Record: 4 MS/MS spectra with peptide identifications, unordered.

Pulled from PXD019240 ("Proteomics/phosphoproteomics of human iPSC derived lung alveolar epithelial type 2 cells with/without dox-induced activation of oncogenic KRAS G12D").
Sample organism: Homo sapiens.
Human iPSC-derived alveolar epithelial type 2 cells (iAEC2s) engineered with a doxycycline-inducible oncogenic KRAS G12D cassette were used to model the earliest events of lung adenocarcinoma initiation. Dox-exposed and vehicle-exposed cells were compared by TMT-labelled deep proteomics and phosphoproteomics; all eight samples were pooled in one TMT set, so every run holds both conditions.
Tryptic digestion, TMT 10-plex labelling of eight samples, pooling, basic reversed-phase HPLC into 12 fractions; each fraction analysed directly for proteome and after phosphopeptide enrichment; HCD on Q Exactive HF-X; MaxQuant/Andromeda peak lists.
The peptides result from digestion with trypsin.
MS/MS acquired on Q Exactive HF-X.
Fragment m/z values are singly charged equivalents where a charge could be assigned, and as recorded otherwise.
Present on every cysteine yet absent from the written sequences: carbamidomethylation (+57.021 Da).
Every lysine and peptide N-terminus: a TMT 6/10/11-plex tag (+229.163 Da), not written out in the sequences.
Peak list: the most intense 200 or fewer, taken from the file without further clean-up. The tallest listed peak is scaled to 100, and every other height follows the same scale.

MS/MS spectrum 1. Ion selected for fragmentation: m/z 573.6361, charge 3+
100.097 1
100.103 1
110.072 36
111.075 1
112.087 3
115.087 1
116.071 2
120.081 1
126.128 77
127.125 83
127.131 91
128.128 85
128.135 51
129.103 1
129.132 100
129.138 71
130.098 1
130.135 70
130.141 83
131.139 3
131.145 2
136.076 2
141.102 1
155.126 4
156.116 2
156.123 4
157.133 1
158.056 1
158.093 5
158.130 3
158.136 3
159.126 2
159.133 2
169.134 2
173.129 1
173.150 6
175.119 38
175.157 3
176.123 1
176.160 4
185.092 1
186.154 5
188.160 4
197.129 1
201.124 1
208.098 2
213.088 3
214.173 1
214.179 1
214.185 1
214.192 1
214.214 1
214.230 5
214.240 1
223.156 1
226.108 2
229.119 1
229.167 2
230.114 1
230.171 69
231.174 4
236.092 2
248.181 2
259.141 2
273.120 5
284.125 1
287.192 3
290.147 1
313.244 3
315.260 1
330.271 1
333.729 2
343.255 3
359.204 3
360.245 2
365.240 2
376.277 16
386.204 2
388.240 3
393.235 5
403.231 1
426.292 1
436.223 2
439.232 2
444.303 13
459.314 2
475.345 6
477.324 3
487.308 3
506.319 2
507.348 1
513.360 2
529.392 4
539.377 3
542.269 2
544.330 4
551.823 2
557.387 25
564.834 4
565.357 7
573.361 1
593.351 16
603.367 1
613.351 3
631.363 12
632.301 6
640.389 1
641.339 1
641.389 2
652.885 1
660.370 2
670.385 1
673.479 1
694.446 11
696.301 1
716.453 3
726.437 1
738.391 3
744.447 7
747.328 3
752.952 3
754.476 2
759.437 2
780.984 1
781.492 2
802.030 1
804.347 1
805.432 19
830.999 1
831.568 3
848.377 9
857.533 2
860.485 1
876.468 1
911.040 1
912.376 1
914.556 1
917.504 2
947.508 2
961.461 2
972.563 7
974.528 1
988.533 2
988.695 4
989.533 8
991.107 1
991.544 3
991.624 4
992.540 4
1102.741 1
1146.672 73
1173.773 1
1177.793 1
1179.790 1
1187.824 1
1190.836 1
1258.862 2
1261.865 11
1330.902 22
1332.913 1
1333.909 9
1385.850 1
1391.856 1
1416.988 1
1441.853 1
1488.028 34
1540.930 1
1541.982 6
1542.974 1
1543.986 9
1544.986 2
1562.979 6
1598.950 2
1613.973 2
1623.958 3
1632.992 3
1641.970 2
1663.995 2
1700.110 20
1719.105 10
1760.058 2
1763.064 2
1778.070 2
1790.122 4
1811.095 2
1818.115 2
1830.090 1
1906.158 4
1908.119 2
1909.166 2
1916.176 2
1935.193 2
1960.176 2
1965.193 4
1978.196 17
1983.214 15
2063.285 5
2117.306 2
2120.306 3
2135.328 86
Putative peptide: ITLHITDASDM[+15.9949]TR
Probability correct: 90%
Share of listed intensity explained: 58% | Backbone bonds with an ion: 7 of 12 | Stretches of unproven order: T6-D7, A8-T12
Ions assigned: tag reporter at 129.132 | tag reporter at 127.131 | tag reporter at 128.128 | tag reporter at 127.125 | tag reporter at 130.141 | tag reporter at 126.128 | tag reporter at 129.138 | tag reporter at 130.135 | tag ion at 230.171 | tag reporter at 128.135 | y1 at 175.119 | H immonium at 110.072 | b3 at 557.387 | b2 at 444.303 | b4 at 694.446 | y8-CH4SO at 848.377 | y6-CH4SO at 632.301 | y1-NH3 at 158.093 | tag ion 13C at 231.174 | a3 at 529.392 | y3-CH4SO at 359.204 | b1 at 343.255 | R-NH3 immonium at 112.087 | b3-H2O at 539.377 | y7-CH4SO at 747.328 | tag reporter at 131.139 | tag reporter at 131.145 | y9-CH4SO at 961.461 | y2-NH3 at 259.141 | y6 at 696.301 | y8 at 912.376 | a1 at 315.260 | b2-H2O at 426.292 | H immonium 13C at 111.075 | y1 13C at 176.123

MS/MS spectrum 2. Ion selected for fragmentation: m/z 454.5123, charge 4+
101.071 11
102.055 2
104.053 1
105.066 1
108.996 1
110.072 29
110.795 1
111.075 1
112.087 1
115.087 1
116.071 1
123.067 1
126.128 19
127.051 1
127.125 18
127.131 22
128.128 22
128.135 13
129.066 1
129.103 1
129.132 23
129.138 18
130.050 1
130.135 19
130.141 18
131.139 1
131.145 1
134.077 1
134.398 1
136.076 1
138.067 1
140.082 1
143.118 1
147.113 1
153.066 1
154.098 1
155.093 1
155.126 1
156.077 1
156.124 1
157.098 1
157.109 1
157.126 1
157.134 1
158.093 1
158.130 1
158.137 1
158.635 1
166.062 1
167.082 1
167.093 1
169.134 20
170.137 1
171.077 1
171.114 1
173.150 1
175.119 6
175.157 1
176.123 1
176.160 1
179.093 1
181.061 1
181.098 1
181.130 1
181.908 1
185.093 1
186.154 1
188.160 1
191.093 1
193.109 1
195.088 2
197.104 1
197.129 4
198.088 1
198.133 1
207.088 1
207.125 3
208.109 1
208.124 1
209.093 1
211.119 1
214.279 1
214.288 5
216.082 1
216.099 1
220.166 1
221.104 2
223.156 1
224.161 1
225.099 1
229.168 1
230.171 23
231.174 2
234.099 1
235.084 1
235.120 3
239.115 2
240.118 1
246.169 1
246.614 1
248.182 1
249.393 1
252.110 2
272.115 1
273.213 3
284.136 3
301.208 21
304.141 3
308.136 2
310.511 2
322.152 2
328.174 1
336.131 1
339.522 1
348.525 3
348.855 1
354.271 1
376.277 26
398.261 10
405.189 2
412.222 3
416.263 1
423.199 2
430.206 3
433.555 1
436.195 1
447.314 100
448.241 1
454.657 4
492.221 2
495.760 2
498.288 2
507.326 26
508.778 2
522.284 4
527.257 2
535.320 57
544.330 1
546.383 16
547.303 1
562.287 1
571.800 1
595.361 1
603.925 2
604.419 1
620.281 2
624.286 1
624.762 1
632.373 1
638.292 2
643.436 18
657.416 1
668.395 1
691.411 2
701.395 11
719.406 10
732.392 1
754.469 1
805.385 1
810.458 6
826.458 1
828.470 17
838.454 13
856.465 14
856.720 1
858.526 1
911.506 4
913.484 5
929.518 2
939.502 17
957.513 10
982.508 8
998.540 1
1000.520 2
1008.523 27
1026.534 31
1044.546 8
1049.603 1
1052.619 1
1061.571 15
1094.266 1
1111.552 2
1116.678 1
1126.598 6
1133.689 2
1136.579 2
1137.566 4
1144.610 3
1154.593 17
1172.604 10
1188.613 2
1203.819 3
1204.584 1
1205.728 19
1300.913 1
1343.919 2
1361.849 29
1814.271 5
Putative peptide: APHPSHTSQPVAK
Probability correct: 99%
Share of listed intensity explained: 74% | Backbone bonds with an ion: 12 of 12 | Stretches of unproven order: none
Ions assigned: y2 at 447.314 | b3 at 535.320 | b8-H2O at 1026.534 | H immonium at 110.072 | y1 at 376.277 | a3 at 507.326 | tag reporter at 129.132 | tag ion at 230.171 | tag reporter at 128.128 | tag reporter at 127.131 | b1 at 301.208 | internal-PV-CO at 169.134 | tag reporter at 130.135 | tag reporter at 126.128 | tag reporter at 130.141 | tag reporter at 129.138 | y4 at 643.436 | tag reporter at 127.125 | a6 at 828.470 | b9-H2O at 1154.593 | b7-H2O at 939.502 | y3 at 546.383 | b6 at 856.465 | tag reporter at 128.135 | b6-H2O at 838.454 | b5-H2O at 701.395 | Q immonium at 101.071 | b7 at 957.513 | b9 at 1172.604 | b5 at 719.406 | b2 at 398.261 | b8 at 1044.546 | internal-PV at 197.129 | a9 at 1144.610 | a1 at 273.213 | internal-HPS-H2O at 304.141 | internal-SQPV at 412.222 | internal-PH at 235.120 | internal-PH-CO at 207.125 | a5 at 691.411 | internal-HT-H2O at 221.104 | internal-HPS at 322.152 | internal-PSHTSQ at 638.292 | internal-HT at 239.115 | a7 at 929.518 | internal-PSHT at 423.199 | tag ion 13C at 231.174 | y5-NH3 at 754.469 | internal-SH at 225.099 | tag reporter at 131.139 | b8³⁺ at 348.855 | y2²⁺ at 224.161 | H immonium 13C at 111.075 | tag reporter at 131.145 | internal-HT-CO at 211.119 | internal-SQ at 216.099 | b4 at 632.373 | internal-PV-CO 13C at 170.137 | internal-PS at 185.093 | internal-SH-H2O at 207.088 | internal-PS-CO at 157.098 | internal-SH-CO at 197.104 | internal-VA-CO at 143.118 | internal-SQ-H2O at 198.088 | internal-HT 13C at 240.118 | y6 at 858.526 | internal-PV 13C at 198.133 | internal-PS-H2O at 167.082 | internal-VA at 171.114

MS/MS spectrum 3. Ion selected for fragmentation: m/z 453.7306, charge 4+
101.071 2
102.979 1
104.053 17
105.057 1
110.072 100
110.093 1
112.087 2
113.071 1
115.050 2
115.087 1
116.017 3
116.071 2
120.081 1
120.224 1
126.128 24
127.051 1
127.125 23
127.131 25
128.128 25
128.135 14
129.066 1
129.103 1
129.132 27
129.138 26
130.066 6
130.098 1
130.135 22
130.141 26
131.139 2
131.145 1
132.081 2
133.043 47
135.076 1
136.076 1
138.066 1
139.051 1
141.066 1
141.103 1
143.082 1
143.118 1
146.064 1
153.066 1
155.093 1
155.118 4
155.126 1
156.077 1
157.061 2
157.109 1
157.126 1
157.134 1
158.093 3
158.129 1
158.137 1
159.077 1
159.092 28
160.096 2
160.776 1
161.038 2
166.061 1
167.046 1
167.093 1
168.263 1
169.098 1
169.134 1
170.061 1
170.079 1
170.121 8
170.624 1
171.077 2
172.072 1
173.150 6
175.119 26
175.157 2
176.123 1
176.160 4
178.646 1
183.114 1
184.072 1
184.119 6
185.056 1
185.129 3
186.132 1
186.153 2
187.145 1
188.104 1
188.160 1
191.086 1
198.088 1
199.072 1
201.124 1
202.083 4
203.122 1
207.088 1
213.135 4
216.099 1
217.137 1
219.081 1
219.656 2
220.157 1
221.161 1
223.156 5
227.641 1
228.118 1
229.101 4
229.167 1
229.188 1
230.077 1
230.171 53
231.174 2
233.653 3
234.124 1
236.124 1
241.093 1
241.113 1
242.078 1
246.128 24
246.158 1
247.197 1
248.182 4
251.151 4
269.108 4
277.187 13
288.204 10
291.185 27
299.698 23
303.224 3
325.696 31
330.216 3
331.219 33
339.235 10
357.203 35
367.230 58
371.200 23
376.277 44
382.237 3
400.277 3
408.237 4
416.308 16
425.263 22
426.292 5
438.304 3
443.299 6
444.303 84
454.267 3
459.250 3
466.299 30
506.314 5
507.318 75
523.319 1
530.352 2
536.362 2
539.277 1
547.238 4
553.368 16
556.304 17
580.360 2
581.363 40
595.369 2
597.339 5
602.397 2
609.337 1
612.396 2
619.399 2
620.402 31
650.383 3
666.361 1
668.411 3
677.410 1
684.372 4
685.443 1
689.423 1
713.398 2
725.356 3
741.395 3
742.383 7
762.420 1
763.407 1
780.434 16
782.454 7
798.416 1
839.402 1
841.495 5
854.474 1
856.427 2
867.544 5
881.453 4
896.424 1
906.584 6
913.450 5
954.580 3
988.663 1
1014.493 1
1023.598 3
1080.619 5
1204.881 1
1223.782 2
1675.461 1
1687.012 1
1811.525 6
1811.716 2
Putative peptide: HVMSNTGNWMHIR
Probability correct: 99%
Share of listed intensity explained: 44% | Backbone bonds with an ion: 12 of 12 | Stretches of unproven order: none
Ions assigned: H immonium at 110.072 | b1 at 367.230 | tag ion at 230.171 | b2 at 466.299 | W immonium at 159.092 | tag reporter at 129.132 | tag reporter at 130.141 | y1 at 175.119 | tag reporter at 129.138 | tag reporter at 128.128 | tag reporter at 127.131 | tag reporter at 126.128 | tag reporter at 127.125 | y3 at 425.263 | tag reporter at 130.135 | y4 at 556.304 | M immonium at 104.053 | tag reporter at 128.135 | a1 at 339.235 | y2 at 288.204 | y5 at 742.383 | b1²⁺ at 184.119 | y7 at 913.450 | b3 at 597.339 | y3²⁺ at 213.135 | b6-H2O at 881.453 | b4 at 684.372 | y3-NH3 at 408.237 | y5-NH3 at 725.356 | a2 at 438.304 | b2²⁺ at 233.653 | y1-NH3 at 158.093 | y6 at 856.427 | W immonium 13C at 160.096 | tag ion 13C at 231.174 | R-NH3 immonium at 112.087 | tag reporter at 131.139 | b5 at 798.416 | y4-NH3 at 539.277 | y7-NH3 at 896.424 | y8 at 1014.493 | tag reporter at 131.145 | y1-H2O at 157.109 | y1 13C at 176.123 | b4-H2O at 666.361 | M immonium 13C at 105.057 | y6-NH3 at 839.402

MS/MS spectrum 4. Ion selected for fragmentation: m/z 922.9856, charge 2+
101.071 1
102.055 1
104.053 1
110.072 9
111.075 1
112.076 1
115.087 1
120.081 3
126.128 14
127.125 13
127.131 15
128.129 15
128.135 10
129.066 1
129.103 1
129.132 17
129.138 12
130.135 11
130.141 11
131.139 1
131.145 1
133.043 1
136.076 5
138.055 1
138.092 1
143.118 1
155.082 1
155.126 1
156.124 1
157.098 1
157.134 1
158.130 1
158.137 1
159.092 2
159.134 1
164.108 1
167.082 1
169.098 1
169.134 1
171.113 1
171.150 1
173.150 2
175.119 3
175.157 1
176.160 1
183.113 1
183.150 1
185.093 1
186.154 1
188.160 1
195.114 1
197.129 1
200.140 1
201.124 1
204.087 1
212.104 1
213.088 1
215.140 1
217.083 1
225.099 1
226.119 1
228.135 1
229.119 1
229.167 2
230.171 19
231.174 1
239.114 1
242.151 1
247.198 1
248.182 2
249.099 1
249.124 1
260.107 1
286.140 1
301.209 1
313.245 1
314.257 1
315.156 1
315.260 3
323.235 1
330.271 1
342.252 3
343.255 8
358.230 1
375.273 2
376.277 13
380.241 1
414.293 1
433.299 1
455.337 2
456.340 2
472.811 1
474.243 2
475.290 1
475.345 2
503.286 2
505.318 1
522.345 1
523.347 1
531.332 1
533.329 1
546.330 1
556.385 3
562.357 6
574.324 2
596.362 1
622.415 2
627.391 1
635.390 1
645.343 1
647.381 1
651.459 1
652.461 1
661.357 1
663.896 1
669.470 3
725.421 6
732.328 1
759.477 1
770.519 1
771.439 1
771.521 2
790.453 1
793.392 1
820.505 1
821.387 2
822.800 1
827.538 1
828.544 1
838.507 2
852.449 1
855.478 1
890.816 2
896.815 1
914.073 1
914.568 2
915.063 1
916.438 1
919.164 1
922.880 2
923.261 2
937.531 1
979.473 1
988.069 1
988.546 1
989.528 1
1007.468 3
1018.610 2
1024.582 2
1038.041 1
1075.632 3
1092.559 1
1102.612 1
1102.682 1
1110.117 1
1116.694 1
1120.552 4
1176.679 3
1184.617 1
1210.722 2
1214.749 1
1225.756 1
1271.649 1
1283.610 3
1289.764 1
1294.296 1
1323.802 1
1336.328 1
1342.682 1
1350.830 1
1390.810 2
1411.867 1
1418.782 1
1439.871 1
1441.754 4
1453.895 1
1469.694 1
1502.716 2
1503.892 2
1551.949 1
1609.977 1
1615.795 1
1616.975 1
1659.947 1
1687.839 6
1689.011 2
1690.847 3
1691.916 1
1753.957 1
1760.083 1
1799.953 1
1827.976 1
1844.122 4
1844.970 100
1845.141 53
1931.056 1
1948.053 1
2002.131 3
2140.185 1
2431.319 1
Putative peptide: LCASCWIYWK
Probability correct: 99%
Share of listed intensity explained: 60% | Backbone bonds with an ion: 9 of 9 | Stretches of unproven order: none
Ions assigned: parent at 1844.970 | tag ion at 230.171 | tag reporter at 129.132 | tag reporter at 127.131 | tag reporter at 128.129 | tag reporter at 126.128 | tag reporter at 127.125 | y1 at 376.277 | tag reporter at 129.138 | tag reporter at 130.141 | tag reporter at 130.135 | tag reporter at 128.135 | b1 at 343.255 | y3 at 725.421 | y2 at 562.357 | Y immonium at 136.076 | b7 at 1120.552 | a1 at 315.260 | b6 at 1007.468 | b8 at 1283.610 | y9 at 1502.716 | b2 at 503.286 | y4 at 838.507 | W immonium at 159.092 | b5 at 821.387 | y5 at 1024.582 | b3 at 574.324 | y7 at 1271.649 | b4 at 661.357 | a6 at 979.473 | tag ion 13C at 231.174 | y8 at 1342.682 | a3 at 546.330 | y6 at 1184.617 | tag reporter at 131.139 | b9 at 1469.694 | a2 at 475.290 | C(cam) immonium at 133.043 | a5 at 793.392 | tag reporter at 131.145 | a7 at 1092.559